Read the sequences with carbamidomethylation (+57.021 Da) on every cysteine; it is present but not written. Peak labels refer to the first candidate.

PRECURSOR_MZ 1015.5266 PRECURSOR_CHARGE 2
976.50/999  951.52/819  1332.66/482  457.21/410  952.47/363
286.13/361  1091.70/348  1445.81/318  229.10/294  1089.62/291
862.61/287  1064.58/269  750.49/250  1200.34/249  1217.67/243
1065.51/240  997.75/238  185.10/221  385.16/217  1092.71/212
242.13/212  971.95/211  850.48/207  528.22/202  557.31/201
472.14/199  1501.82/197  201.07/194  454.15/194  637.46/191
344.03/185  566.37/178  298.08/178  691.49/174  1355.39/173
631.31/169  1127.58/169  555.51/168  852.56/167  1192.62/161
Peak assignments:
- y1 +R[+10.0083], 185.10
- y2 +T, 286.13
- y6, 750.49
- y8 +PE, 976.50
- y9 +I, 1089.62
- y10 +Q, 1217.67
- y11 +D, 1332.66
- y12 +L, 1445.81
- b4, 385.16
- a6, 557.31
- b5-H2O or y4-H2O, 454.15
- y4 or b5, 472.14
Proposed sequence: AVITSLLDQIPEMFADTR[+10.0083]
How sure: very strong, 99%
Alternative assignments: none
Modified residues: a heavy SILAC label on R18
Monoisotopic mass: 2029.0429 Da
Share of listed intensity explained: 37%
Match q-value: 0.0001
Species: Homo sapiens

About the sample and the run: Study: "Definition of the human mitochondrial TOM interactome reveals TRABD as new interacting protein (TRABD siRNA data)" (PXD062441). Source organism: Homo sapiens. The sample: strain: HEK293 Flp-In T-REx; material: whole cell lysate; medium: SILAC DMEM high glucose with 10% dialyzed FBS; time: 72 h after siRNA transfection; silac mix: TRABD siRNA versus non-targeting siRNA. The digest was prepared with trypsin. The mass spectrometer used was Orbitrap Ascend, with HCD as the fragmentation method. MS2 resolution: low (0.5 m/z tolerance).